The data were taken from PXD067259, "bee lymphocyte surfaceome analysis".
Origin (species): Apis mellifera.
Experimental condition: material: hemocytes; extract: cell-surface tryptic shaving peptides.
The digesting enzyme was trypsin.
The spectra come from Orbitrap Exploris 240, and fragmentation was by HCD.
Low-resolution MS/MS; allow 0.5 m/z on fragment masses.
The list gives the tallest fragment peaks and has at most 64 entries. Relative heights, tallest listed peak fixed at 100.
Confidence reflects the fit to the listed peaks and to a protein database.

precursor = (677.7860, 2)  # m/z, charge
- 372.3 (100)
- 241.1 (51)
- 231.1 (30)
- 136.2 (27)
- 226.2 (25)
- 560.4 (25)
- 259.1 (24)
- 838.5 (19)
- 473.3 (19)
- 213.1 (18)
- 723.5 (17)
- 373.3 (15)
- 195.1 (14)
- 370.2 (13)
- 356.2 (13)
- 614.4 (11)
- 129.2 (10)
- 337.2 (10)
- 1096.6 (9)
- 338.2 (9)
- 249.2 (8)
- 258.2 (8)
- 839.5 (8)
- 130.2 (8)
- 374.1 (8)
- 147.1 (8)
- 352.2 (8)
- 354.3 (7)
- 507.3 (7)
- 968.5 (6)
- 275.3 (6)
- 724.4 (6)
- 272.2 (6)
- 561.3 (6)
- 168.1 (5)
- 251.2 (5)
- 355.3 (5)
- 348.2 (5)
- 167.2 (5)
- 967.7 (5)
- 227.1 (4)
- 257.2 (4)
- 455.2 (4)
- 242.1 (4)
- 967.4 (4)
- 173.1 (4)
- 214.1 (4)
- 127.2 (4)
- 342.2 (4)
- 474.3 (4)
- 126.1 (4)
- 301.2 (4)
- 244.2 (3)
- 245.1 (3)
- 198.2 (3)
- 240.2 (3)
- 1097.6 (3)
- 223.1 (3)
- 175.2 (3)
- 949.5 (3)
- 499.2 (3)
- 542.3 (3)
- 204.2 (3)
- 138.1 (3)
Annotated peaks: y1 +K at 147.1, y2 +Q at 275.3, y3 +P at 372.3, y4 +T at 473.3, y5 +S at 560.4, y6 +Y at 723.5, y7 +D at 838.5, y9 +EE at 1096.6, b2 +EE at 259.1, y1-H2O at 129.2, y2-H2O at 257.2, y2-NH3 at 258.2, y3-H2O at 354.3, y5-H2O at 542.3, y8-H2O at 949.5, b2-H2O at 241.1, b3-H2O at 370.2, b4-H2O at 499.2, a2 at 231.1, immonium Y at 136.2, y3 iso1 at 373.3, y4 iso1 at 474.3, y5 iso1 at 561.3, y6 iso1 at 724.4, y7 iso1 at 839.5, y9 iso1 at 1097.6
Sequence: EEEEDYSTPQK, 0.99
Modifications: none; Chemical formula: C56H83N13O26; Calculated monoisotopic mass: 1353.5572 Da; Cleavages seen: 8 of 10; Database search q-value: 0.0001; Protein: Stress-induced-phosphoprotein 1 (102656934, A0A7M7GZZ4); Location: 212-222; Observed mass: 1353.557 Da; Stretches of unproven order: none